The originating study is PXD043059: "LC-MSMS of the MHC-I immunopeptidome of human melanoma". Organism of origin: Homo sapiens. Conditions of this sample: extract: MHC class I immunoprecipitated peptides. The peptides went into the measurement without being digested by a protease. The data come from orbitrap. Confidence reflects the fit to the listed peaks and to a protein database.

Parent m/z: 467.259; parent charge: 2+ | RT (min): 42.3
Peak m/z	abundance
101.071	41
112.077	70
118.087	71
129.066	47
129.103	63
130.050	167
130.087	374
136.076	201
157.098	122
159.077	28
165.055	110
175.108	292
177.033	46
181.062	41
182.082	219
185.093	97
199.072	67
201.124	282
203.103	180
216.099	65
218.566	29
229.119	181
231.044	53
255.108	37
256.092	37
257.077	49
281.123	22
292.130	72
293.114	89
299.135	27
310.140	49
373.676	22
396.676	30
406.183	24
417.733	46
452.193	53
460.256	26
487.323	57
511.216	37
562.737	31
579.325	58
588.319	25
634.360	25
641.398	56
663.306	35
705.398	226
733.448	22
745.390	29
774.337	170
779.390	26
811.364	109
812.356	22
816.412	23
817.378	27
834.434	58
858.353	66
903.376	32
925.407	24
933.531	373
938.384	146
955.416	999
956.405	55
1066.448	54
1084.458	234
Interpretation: VEAM(ox)KLGAV (0.90)
PTMs: oxidation on M4
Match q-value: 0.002
Peak labels: 118.087 [y1]; 201.124 [a2]; 229.119 [b2]; 487.323 [y5]; 634.360 [y6]; 641.398 [y7-64]; 705.398 [y7]; 745.390 [b7]; 834.434 [y8]